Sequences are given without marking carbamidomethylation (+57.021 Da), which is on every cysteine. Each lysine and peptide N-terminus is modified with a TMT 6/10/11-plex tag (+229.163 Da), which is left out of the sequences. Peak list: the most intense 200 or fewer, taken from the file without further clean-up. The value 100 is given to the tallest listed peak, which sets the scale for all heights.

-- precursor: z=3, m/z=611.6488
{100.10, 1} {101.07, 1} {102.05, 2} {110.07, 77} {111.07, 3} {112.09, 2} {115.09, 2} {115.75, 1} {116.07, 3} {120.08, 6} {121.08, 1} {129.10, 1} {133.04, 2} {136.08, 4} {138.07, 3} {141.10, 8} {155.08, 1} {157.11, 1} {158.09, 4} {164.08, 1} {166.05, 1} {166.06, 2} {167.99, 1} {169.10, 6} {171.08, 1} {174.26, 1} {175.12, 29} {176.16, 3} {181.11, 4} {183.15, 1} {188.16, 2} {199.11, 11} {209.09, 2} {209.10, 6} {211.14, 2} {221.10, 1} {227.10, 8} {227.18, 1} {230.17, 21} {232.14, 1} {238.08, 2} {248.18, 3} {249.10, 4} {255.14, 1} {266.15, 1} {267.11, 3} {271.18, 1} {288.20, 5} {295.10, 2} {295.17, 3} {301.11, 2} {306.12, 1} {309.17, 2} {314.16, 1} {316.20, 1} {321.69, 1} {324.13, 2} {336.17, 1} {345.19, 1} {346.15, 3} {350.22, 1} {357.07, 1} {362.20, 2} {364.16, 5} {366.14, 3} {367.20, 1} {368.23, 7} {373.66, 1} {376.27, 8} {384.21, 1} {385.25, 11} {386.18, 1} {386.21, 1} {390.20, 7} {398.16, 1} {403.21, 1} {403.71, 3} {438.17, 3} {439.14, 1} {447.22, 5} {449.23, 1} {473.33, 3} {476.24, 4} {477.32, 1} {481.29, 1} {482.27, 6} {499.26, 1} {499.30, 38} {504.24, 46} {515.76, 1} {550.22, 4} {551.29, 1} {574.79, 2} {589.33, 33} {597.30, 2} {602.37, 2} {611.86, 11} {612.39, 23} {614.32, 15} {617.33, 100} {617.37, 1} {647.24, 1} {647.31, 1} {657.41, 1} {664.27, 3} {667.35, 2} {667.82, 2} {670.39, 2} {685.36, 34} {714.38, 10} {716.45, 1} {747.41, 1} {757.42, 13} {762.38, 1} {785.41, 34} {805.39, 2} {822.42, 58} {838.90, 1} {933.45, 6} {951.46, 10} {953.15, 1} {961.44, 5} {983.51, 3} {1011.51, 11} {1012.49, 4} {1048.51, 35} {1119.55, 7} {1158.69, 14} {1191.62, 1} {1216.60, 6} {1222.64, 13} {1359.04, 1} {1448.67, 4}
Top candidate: CGGLPAPEHADNPLR
Probability: 0.99
Other contenders: nothing close
Molecular formula: C75[13C]4H126N23[15N]O24S; Calculated mass: 1831.9202 Da; Share of listed intensity explained: 81%; Bond coverage: 14 of 14; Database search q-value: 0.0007; Neutral mass: 1831.925 Da; Cleavage: one end was not made by the enzyme; Order not fixed by the main ion series: none
Fragment ions:
| m/z | ion |
|---|---|
| 617.33 | b4 |
| 110.07 | immonium H |
| 822.42 | y7 |
| 504.24 | b3 |
| 499.30 | y4 |
| 1048.51 | y9 |
| 785.41 | b6 |
| 685.36 | y6 |
| 589.33 | a4 |
| 175.12 | y1 |
| 230.17 | cleaved tag |
| 614.32 | y5 |
| 757.42 | a6 |
| 1011.51 | b8 |
| 199.11 | internal-PE-CO |
| 385.25 | y3 |
| 951.46 | y8 |
| 714.38 | b5 |
| 227.10 | internal-PE |
| 141.10 | internal-PA-CO |
| 368.23 | y3-NH3 |
| 390.20 | b1 |
| 1119.55 | y10 |
| 933.45 | y8-H2O |
| 209.10 | internal-HA |
| 1216.60 | y11 |
| 169.10 | internal-PA |
| 482.27 | y4-NH3 |
| 364.16 | internal-PEH |
| 447.22 | b2 |
| 288.20 | y2 |
| 158.09 | y1-NH3 |
| 249.10 | internal-EH-H2O |
| 181.11 | internal-HA-CO |
| 1448.67 | b12 |
| 550.22 | internal-PEHAD |
| 438.17 | internal-HADN |
| 267.11 | internal-EH |
| 664.27 | internal-PEHADN |
| 111.07 | immonium H 13C |
| 983.51 | a8 |
| 346.15 | internal-PEH-H2O |
| 362.20 | a1 |
| 574.79 | b9^2 |
| 667.82 | b11^2 |
| 102.05 | immonium E |
| 324.13 | internal-HAD |
| 211.14 | internal-LP |
| 112.09 | immonium R-NH3 |
| 133.04 | immonium C(cam) |
| 597.30 | y5-NH3 |
| 805.39 | y7-NH3 |
| 209.09 | internal-PE-H2O |
| 301.11 | internal-ADN |
| 667.35 | y6-H2O |
| 481.29 | y4-H2O |
| 157.11 | y1-H2O |
| 515.76 | y9-H2O^2 |
| 183.15 | internal-LP-CO |
| 398.16 | internal-ADNP |
| 271.18 | y2-NH3 |
| 266.15 | internal-PAP |

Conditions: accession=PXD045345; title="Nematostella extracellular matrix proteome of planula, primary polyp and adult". The sample originates from Nematostella vectensis. Proteolysis was carried out with trypsin. The peptides were measured on Q Exactive.